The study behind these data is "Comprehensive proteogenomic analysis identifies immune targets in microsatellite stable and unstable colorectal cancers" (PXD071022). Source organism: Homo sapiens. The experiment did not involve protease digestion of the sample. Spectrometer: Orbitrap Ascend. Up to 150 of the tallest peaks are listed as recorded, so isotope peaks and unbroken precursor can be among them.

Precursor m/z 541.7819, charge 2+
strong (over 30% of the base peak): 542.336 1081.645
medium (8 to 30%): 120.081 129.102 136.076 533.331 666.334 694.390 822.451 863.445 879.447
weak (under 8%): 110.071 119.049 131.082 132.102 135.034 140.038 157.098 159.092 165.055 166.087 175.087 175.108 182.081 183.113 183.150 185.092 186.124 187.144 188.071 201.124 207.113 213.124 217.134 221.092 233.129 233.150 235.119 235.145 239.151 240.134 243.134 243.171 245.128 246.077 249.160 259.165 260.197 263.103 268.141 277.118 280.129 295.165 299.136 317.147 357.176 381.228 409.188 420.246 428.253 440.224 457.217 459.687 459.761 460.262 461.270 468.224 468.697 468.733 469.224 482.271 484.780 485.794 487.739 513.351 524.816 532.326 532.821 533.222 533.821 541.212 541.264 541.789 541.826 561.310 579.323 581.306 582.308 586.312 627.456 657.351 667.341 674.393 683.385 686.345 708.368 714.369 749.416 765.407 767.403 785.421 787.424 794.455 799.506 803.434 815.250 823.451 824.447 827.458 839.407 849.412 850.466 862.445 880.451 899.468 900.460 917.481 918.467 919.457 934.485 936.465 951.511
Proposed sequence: MTKVTLENF 99%
Mods: none
Formula: C48H79N11O15S
Theoretical neutral mass: 1081.5478 Da
Share of listed intensity explained: 12%
Bond coverage: 7 of 8
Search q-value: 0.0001
Source protein: Serine/threonine-protein kinase 38 (STK38, Q15208)
Protein's organism: Homo sapiens
Measured neutral mass: 1081.549 Da
Fragment matches: 120.08 [imm F]; 166.09 [y1]; 263.10 [y2-NH3]; 280.13 [y2]; 460.26 [b4]; 561.31 [b5]; 674.39 [b6]; 785.42 [b7-H2O]; 803.43 [b7]; 850.47 [y7]; 899.47 [b8-H2O]; 900.46 [b8-NH3]; 917.48 [b8]; 934.49 [y8-NH3]; 951.51 [y8]